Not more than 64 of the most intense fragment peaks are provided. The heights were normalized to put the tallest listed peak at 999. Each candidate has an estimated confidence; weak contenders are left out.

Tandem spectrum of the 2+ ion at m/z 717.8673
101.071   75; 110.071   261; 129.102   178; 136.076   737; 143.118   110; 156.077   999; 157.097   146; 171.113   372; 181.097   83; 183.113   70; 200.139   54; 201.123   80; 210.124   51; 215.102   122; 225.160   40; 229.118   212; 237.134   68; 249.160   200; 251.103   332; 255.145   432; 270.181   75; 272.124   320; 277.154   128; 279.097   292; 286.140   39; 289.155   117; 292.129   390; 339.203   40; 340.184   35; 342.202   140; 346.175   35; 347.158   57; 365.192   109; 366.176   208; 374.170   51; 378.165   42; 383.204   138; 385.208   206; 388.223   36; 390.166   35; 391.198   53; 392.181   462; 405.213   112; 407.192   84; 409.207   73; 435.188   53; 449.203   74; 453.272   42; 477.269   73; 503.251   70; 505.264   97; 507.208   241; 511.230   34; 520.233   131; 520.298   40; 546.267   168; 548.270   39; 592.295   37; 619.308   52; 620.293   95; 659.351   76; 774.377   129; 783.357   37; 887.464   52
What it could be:
  LGVDYIDLYQVH 0.99
Modified residues: none; Calculated mass: 1433.7191 Da; Mass error: +0.7 ppm; Matched intensity: 83%; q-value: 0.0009
Peak labels: {"imm. Q": 101.071, "imm. H": 110.071, "internal GV-CO": 129.102, "imm. Y": 136.076, "a2+": 143.118, "y1+": 156.077, "internal GV": 157.097, "b2+": 171.113, "internal ID-CO": 201.123, "internal VD": 215.102, "internal ID": 229.118, "y2-H2O+": 237.134, "internal YI-CO": 249.160, "internal DY-CO": 251.103, "y2+": 255.145, "b3+": 270.181, "internal GVD": 272.124, "internal YI": 277.154, "internal DY": 279.097, "internal YQ": 292.129, "internal IDL": 342.202, "y3-H2O+": 365.192, "y3-NH3+": 366.176, "internal VDY": 378.165, "y3+": 383.204, "b4+": 385.208, "internal YQV": 391.198, "internal DYI": 392.181, "internal LYQ": 405.213, "internal GVDY": 435.188, "internal YIDL": 505.264, "internal DYID": 507.208, "y4+": 546.267, "b5+": 548.270, "y5+": 659.351, "y6+": 774.377, "y7+": 887.464}

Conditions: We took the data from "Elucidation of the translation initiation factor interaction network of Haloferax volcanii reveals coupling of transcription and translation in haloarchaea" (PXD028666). The sample under study is from Haloferax volcanii. Digestion was done with trypsin. The instrument in this experiment was LTQ Orbitrap Velos; ions were fragmented by HCD.